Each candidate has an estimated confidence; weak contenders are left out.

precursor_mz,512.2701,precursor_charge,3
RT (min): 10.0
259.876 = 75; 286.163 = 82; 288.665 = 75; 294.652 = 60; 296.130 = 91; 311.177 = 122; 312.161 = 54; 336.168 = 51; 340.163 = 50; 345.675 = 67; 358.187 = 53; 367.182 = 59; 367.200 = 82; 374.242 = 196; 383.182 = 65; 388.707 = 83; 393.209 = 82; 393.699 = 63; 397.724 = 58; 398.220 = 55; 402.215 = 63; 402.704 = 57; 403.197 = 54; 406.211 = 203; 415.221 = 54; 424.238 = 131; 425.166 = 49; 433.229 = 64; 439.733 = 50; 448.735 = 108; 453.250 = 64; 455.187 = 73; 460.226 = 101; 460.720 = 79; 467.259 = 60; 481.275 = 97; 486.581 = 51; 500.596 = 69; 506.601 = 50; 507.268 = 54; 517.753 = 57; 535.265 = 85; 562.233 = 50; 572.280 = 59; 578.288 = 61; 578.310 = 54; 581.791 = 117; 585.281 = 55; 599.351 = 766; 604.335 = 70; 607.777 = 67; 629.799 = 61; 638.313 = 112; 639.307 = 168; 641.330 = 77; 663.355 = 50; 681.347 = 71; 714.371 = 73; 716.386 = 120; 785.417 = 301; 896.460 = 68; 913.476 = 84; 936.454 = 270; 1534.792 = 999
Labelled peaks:
* 374.242 = y4
* 599.351 = y6
* 714.371 = y7
* 785.417 = y8
* 393.209 = y8^2
* 913.476 = y9
* 296.130 = b2
* 424.238 = b3
* 936.454 = b8
* 638.313 = b12^2
* 896.460 = y9-NH3
* 448.735 = y9-NH3^2
* 367.182 = b6-NH3^2
* 402.215 = b7-H2O^2
* 402.704 = b7-NH3^2
* 460.226 = b8-NH3^2
* 572.280 = b10-H2O^2
* 629.799 = b12-NH3^2
* 506.601 = p-NH3^3
* 1534.792 = p
* 340.163 = int. PQGG
* 453.250 = int. PQGGI
Suggested sequence: H[+57.0215]TKPTQADPQGGIK, probability 50%; else HTK[+57.0215]PTQADPQGGIK, probability 15%; else [+57.0215]-HTKPTQADPQGGIK, probability 5%
The doubt is over which residue is modified.

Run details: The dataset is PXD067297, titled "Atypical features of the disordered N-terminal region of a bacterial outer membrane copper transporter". Origin (species): Caulobacter vibrioides NA1000. The peptides come from proteins digested with trypsin. Spectra from timsTOF Pro.